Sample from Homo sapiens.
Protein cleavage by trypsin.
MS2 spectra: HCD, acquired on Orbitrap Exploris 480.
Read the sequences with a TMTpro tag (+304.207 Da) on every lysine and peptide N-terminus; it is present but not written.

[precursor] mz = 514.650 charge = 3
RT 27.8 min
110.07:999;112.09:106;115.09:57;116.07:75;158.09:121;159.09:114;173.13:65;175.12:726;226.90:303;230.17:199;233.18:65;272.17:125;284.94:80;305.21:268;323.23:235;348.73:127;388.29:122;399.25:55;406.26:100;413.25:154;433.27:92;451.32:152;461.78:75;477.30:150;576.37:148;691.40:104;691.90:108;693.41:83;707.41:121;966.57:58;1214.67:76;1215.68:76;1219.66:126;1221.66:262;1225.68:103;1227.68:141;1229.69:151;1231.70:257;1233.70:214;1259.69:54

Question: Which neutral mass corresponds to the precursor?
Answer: Take the m/z, subtract 1.00728, multiply what remains by 3, and you get 1540.928 Da.

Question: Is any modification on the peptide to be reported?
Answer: Modifications to report: none.

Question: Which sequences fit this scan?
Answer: TAVMIKDR
Confidence in the match: very high

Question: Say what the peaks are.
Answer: 175.12 = y1; 966.57 = y5; 406.26 = b1; 477.30 = b2; 576.37 = b3; 707.41 = b4; 158.09 = y1-NH3; 112.09 = imm R-NH3; 305.21 = intact tag

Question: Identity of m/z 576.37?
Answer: The ion b3 accounts for m/z 576.37: the first 3 residues (TAV), charge 1+.

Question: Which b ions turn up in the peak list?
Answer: b1, b2, b3 and b4.